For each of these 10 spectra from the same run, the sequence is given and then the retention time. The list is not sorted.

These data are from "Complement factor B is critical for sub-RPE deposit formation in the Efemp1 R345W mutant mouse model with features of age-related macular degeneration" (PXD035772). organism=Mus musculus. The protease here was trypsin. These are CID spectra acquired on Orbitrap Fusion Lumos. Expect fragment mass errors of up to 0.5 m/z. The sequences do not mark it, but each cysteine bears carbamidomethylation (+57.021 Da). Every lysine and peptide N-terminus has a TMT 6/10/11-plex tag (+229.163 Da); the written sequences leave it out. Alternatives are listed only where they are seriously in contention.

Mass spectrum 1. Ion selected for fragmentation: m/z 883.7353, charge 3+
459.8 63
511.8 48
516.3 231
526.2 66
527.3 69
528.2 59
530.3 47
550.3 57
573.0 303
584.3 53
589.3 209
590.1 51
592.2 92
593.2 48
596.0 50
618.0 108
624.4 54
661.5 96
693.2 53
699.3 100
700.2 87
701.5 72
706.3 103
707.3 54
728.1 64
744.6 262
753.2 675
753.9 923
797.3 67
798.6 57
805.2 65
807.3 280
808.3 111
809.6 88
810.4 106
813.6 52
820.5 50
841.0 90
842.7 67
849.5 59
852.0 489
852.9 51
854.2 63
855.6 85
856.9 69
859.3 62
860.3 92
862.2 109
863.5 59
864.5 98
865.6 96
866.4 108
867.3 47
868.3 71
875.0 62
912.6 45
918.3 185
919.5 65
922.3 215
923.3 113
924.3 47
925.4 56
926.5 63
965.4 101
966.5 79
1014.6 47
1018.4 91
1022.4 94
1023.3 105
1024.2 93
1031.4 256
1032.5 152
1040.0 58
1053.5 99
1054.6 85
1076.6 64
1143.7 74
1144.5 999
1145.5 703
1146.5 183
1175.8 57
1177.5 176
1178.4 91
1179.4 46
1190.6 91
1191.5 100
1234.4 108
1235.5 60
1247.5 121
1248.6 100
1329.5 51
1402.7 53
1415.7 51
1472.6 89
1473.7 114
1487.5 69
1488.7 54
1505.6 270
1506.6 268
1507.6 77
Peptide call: GVCCPDLLPSSGPGTDPCGSSSGR
Certainty: near certain
Fragment matches:
550.3 y6
807.3 y8 +PC
922.3 y9 +D
1023.3 y10 +T
1177.5 y12 +PG
589.3 y12²⁺
1234.4 y13 +G
618.0 y13²⁺
661.5 y14²⁺ +S
1505.6 y16 +PS
753.2 y16²⁺
866.4 y18²⁺ +LL
706.3 b4
918.3 b6 +PD
1031.4 b7 +L
1144.5 b8 +L
573.0 b8²⁺
1415.7 b11 +PSS
1472.6 b12 +G
864.5 b15²⁺ +PGT
693.2 y7-NH3
855.6 b15-H2O²⁺
707.3 b4 M+1
808.3 y8 M+1
919.5 b6 M+1
923.3 y9 M+1
1032.5 b7 M+1
1145.5 b8 M+1
1178.4 y12 M+1
1235.5 y13 M+1
1506.6 y16 M+1
Recorded at 122.3 min

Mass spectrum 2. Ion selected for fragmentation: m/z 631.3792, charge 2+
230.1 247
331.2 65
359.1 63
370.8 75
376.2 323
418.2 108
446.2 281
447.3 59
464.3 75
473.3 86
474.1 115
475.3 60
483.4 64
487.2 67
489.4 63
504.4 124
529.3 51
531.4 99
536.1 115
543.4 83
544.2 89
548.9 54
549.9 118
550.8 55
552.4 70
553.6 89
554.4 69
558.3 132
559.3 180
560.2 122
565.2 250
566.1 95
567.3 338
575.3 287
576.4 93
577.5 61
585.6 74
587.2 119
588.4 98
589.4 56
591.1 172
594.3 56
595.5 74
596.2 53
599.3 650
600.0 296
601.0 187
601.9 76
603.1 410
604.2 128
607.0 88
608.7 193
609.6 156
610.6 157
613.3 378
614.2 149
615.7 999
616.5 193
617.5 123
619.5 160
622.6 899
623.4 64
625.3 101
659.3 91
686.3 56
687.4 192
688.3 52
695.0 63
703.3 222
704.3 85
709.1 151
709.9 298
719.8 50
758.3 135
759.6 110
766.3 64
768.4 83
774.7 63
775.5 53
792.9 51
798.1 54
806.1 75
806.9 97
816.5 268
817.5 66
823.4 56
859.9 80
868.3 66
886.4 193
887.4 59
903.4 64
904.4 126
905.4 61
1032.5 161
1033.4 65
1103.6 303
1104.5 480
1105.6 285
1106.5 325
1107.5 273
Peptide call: SELQAQK
Certainty: near certain
Fragment matches:
376.2 y1 +K
504.4 y2 +Q
575.3 y3 +A
703.3 y4 +Q
816.5 y5 +L
473.3 y6²⁺ +E
446.2 b2 +SE
559.3 b3 +L
687.4 b4 +Q
758.3 b5 +A
886.4 b6 +Q
487.2 y2-NH3
558.3 y3-NH3
686.3 y4-NH3
868.3 b6-H2O
418.2 a2
659.3 a4
622.6 p-H2O²⁺
447.3 b2 M+1
576.4 y3 M+1
688.3 b4 M+1
704.3 y4 M+1
817.5 y5 M+1
887.4 b6 M+1
Recorded at 42.0 min

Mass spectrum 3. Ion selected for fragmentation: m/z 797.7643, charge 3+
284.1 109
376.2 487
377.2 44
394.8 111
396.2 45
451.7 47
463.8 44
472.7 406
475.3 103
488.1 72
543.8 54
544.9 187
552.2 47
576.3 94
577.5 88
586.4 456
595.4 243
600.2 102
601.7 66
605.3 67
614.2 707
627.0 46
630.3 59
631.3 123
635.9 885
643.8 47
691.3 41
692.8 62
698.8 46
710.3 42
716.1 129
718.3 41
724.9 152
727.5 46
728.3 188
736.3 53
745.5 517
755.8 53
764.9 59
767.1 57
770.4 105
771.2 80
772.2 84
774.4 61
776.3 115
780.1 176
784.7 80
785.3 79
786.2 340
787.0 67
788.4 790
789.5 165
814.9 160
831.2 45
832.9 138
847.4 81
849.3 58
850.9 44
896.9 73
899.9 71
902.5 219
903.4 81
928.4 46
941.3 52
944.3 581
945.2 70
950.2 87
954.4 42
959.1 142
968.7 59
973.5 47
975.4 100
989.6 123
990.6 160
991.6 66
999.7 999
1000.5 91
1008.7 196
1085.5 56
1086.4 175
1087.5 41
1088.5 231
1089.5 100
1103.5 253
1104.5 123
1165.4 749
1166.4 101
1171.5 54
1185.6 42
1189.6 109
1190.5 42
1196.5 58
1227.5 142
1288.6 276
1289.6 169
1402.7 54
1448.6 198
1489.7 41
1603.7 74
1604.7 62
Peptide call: SNSLSEQLTVNSNPDTVK
Certainty: near certain
Fragment matches:
376.2 y1 +K
475.3 y2 +V
576.3 y3 +T
691.3 y4 +D
788.4 y5 +P
394.8 y5²⁺
902.5 y6 +N
451.7 y6²⁺
989.6 y7 +S
1103.5 y8 +N
552.2 y8²⁺
601.7 y9²⁺ +V
631.3 b4
718.3 b5 +S
847.4 b6 +E
975.4 b7 +Q
1088.5 b8 +L
544.9 b8²⁺
1189.6 b9 +T
595.4 b9²⁺
1288.6 b10 +V
1402.7 b11 +N
1489.7 b12 +S
745.5 b12²⁺
1603.7 b13 +N
850.9 b14²⁺ +P
959.1 b16²⁺ +DT
1008.7 b17²⁺ +V
770.4 y5-H2O
1085.5 y8-H2O
1086.4 y8-NH3
1185.6 y9-NH3
928.4 y15-H2O²⁺
614.2 b4-NH3
1171.5 b9-H2O
586.4 b9-H2O²⁺
635.9 b10-H2O²⁺
692.8 b11-H2O²⁺
736.3 b12-H2O²⁺
950.2 b16-H2O²⁺
999.7 b17-H2O²⁺
377.2 y1 M+1
789.5 y5 M+1
903.4 y6 M+1
1087.5 y8-NH3 M+1
1089.5 b8 M+1
1104.5 y8 M+1
1190.5 b9 M+1
1289.6 b10 M+1
1604.7 b13 M+1
Recorded at 119.5 min

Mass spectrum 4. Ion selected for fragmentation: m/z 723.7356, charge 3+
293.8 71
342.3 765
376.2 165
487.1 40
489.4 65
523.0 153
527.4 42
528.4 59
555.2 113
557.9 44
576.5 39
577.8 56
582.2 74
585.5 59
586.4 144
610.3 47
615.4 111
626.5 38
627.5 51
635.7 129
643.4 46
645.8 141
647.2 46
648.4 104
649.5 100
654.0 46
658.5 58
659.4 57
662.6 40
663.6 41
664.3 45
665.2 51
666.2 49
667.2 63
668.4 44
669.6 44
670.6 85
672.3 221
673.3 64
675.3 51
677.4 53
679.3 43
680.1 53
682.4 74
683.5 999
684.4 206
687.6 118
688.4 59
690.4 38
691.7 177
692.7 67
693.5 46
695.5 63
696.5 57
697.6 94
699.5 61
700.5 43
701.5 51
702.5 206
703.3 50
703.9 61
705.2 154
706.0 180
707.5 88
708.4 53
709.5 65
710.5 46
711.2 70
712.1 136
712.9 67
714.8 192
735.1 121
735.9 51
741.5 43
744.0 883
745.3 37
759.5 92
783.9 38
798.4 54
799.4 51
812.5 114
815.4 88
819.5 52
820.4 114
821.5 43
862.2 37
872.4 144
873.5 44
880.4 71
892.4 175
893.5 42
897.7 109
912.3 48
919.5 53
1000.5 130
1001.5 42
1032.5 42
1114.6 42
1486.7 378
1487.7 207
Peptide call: NQSLSLQNDQEPPLK
Certainty: near certain
Fragment matches:
376.2 y1 +K
489.4 y2 +L
586.4 y3 +P
683.5 y4 +P
342.3 y4²⁺
812.5 y5 +E
528.4 y7²⁺ +DQ
706.0 y10²⁺ +LQN
672.3 b4
759.5 b5 +S
872.4 b6 +L
1000.5 b7 +Q
1114.6 b8 +N
557.9 b8²⁺
615.4 b9²⁺ +D
679.3 b10²⁺ +Q
1486.7 b11 +E
744.0 b11²⁺
897.7 b14²⁺ +PPL
670.6 b10-H2O²⁺
735.1 b11-H2O²⁺
673.3 b4 M+1
684.4 y4 M+1
873.5 b6 M+1
1001.5 b7 M+1
1487.7 b11 M+1
Recorded at 118.9 min

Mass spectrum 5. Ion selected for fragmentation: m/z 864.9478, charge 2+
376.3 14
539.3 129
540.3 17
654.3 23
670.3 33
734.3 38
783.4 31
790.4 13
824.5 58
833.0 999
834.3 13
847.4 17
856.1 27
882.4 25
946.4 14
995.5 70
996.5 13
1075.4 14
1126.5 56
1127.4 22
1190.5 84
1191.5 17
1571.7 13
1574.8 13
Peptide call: NM(+15.99)QDLVEDYK
Certainty: near certain
Fragment matches:
376.3 y1 +K
539.3 y2 +Y
654.3 y3 +D
783.4 y4 +E
882.4 y5 +V
995.5 y6 +L
734.3 b4
847.4 b5 +L
946.4 b6 +V
1075.4 b7 +E
1190.5 b8 +D
856.1 p-H2O²⁺
540.3 y2 M+1
996.5 y6 M+1
1191.5 b8 M+1
Recorded at 98.5 min

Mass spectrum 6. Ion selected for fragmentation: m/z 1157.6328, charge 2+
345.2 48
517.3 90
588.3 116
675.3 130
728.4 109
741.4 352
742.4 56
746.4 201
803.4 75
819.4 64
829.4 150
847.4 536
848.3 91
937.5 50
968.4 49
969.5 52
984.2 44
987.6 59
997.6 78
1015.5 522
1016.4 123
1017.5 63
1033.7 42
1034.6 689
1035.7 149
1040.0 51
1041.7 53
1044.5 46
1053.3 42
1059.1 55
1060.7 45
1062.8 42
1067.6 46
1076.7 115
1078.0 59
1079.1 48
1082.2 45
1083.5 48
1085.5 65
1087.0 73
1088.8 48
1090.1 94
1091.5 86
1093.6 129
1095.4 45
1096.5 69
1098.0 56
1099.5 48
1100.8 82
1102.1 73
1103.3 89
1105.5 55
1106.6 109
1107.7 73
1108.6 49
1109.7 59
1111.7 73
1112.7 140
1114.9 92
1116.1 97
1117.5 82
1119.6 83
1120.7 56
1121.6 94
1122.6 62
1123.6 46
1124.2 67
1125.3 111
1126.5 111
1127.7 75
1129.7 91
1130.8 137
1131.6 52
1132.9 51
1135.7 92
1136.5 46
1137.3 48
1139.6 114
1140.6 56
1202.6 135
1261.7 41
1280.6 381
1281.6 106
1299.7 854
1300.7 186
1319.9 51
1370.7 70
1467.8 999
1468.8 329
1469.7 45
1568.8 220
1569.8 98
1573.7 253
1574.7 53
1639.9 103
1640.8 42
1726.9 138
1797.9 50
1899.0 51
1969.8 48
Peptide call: DATASATPAPPAPPVPPVSSVR
Certainty: near certain
Fragment matches:
741.4 y7
937.5 y9 +PV
1034.6 y10 +P
1105.5 y11 +A
1202.6 y12 +P
1299.7 y13 +P
1370.7 y14 +A
1467.8 y15 +P
1568.8 y16 +T
1639.9 y17 +A
1726.9 y18 +S
1797.9 y19 +A
1899.0 y20 +T
345.2 b1 +D
517.3 b3 +AT
588.3 b4 +A
675.3 b5 +S
746.4 b6 +A
847.4 b7 +T
1015.5 b9 +PA
1280.6 b12 +PPA
1573.7 b15 +PPV
728.4 b6-H2O
829.4 b7-H2O
997.6 b9-H2O
819.4 a7
987.6 a9
742.4 y7 M+1
848.3 b7 M+1
1016.4 b9 M+1
1035.7 y10 M+1
1281.6 b12 M+1
1300.7 y13 M+1
1468.8 y15 M+1
1569.8 y16 M+1
1574.7 b15 M+1
1640.8 y17 M+1
Recorded at 129.0 min

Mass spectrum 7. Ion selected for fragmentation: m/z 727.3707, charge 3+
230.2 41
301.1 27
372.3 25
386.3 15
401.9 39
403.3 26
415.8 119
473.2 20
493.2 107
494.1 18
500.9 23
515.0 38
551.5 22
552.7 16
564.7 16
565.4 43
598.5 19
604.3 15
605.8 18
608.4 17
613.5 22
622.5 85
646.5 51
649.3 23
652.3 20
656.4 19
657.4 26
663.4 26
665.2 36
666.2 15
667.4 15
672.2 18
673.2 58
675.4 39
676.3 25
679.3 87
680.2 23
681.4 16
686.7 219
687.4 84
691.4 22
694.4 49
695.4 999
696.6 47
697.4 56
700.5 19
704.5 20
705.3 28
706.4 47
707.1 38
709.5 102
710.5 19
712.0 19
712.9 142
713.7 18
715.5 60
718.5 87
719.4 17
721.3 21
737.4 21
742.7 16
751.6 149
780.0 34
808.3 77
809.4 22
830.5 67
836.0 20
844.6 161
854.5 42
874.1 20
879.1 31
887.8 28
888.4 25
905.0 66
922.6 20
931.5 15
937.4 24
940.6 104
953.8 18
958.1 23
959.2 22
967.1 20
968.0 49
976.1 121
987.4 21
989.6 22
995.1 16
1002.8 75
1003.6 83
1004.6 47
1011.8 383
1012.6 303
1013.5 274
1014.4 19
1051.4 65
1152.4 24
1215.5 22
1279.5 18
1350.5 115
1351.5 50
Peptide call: AATKPTTNEEGESCAR
Certainty: near certain
Fragment matches:
493.2 y4
679.3 y6 +GE
808.3 y7 +E
937.4 y8 +E
1051.4 y9 +N
1152.4 y10 +T
1350.5 y12 +PT
854.5 y13²⁺ +K
905.0 y14²⁺ +T
940.6 y15²⁺ +A
301.1 b1 +A
372.3 b2 +A
830.5 b4 +TK
415.8 b4²⁺
622.5 b8²⁺
686.7 b9²⁺ +E
751.6 b10²⁺ +E
780.0 b11²⁺ +G
844.6 b12²⁺ +E
968.0 b14²⁺ +SC
1003.6 b15²⁺ +A
494.1 y4 M+1
680.2 y6 M+1
809.4 y7 M+1
1351.5 y12 M+1
Recorded at 22.6 min

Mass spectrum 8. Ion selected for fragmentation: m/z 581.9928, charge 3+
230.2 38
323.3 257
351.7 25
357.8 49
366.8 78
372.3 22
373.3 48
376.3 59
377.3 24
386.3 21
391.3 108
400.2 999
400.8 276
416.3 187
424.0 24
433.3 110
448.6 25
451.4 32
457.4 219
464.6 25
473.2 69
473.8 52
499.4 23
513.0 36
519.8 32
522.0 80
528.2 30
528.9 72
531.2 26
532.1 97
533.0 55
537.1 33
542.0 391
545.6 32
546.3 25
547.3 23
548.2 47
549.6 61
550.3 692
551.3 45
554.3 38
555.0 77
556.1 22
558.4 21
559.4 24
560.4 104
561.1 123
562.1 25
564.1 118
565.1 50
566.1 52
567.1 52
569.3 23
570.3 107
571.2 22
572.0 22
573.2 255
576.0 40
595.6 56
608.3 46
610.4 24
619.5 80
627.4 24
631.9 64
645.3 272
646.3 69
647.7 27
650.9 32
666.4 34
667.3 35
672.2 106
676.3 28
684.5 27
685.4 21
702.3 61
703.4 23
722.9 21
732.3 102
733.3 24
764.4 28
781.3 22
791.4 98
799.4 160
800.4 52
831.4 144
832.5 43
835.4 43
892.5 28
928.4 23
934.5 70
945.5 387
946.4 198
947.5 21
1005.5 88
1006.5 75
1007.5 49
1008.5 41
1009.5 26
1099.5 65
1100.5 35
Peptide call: ASATTAVNPGPDGK
Certainty: near certain
Fragment matches:
376.3 y1 +K
433.3 y2 +G
548.2 y3 +D
645.3 y4 +P
323.3 y4²⁺
702.3 y5 +G
799.4 y6 +P
400.2 y6²⁺
457.4 y7²⁺ +N
560.4 b4
732.3 b6 +TA
831.4 b7 +V
416.3 b7²⁺
945.5 b8 +N
522.0 b9²⁺ +P
550.3 b10²⁺ +G
627.4 y4-H2O
646.3 y4 M+1
703.4 y5 M+1
733.3 b6 M+1
800.4 y6 M+1
832.5 b7 M+1
946.4 b8 M+1
Recorded at 55.2 min

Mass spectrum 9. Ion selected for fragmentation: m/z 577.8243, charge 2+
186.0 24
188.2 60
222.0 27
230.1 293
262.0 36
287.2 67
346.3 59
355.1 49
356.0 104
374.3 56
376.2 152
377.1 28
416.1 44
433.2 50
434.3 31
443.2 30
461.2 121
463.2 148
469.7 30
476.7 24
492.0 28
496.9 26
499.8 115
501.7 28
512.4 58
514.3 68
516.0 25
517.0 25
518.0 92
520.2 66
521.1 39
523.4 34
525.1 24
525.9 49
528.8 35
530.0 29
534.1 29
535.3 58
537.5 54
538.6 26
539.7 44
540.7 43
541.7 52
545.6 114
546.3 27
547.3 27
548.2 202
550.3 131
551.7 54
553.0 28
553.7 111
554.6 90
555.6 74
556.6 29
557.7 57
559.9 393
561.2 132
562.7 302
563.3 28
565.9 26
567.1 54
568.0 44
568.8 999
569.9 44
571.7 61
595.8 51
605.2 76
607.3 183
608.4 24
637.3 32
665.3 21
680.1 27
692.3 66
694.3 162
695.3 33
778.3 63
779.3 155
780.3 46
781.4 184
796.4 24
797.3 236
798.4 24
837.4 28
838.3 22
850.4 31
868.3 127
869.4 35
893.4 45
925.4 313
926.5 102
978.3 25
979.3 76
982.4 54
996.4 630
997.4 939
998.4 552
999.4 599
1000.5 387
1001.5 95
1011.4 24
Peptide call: GSSSGSSK
Certainty: near certain
Fragment matches:
376.2 y1 +K
463.2 y2 +S
550.3 y3 +S
607.3 y4 +G
694.3 y5 +S
781.4 y6 +S
868.3 y7 +S
287.2 b1 +G
461.2 b3 +SS
548.2 b4 +S
605.2 b5 +G
692.3 b6 +S
779.3 b7 +S
850.4 y7-H2O
356.0 b2-H2O
443.2 b3-H2O
433.2 a3
568.8 p-H2O²⁺
377.1 y1 M+1
608.4 y4 M+1
695.3 y5 M+1
780.3 b7 M+1
869.4 y7 M+1
Recorded at 10.4 min

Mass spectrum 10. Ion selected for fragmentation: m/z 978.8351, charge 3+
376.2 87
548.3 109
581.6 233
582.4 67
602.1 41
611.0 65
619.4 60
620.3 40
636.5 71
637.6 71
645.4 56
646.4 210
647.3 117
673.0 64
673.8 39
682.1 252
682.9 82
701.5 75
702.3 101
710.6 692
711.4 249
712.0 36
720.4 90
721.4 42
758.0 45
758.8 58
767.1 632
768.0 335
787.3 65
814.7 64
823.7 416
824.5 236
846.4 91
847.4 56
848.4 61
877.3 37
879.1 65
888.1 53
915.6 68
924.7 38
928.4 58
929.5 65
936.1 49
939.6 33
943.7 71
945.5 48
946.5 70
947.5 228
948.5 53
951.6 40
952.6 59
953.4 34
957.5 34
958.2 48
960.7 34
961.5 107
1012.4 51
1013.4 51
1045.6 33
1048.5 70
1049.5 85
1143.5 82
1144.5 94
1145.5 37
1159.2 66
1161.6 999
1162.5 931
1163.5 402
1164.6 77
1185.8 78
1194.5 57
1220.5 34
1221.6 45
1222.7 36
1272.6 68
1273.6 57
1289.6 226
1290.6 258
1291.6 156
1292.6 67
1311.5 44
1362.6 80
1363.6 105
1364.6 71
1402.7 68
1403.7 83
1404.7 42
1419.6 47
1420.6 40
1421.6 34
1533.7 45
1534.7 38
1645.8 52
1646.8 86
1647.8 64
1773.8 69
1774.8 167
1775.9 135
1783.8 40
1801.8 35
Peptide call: VSTNSQMAGDAAGLLQPSEQTAGDK
Certainty: near certain
Fragment matches:
376.2 y1 +K
548.3 y3 +GD
619.4 y4 +A
720.4 y5 +T
848.4 y6 +Q
1161.6 y9 +PSE
581.6 y9²⁺
1289.6 y10 +Q
645.4 y10²⁺
915.6 y16²⁺
846.4 b6
1048.5 b8 +MA
1220.5 b10 +GD
646.4 b11²⁺ +A
1362.6 b12 +A
682.1 b12²⁺
1419.6 b13 +G
710.6 b13²⁺
767.1 b14²⁺ +L
1645.8 b15 +L
823.7 b15²⁺
1773.8 b16 +Q
936.1 b17²⁺ +P
1144.5 y9-NH3
1272.6 y10-NH3
1143.5 y9-H2O or y21-H2O²⁺
721.4 y5 M+1
847.4 b6 M+1
1145.5 y9-NH3 M+1
1420.6 b13 M+1
Recorded at 144.5 min